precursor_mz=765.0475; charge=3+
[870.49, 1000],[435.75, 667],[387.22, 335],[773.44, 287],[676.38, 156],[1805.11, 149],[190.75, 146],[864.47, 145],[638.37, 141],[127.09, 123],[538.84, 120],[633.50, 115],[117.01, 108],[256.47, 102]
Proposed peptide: none found

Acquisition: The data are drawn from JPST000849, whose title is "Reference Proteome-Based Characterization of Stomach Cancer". organism=Homo sapiens. Conditions of this sample: strain: MKN-74; material: cells; health: stomach cancer; fraction: fraction 7. The enzyme used for digestion was trypsin. Run on Q Exactive, fragmented with HCD.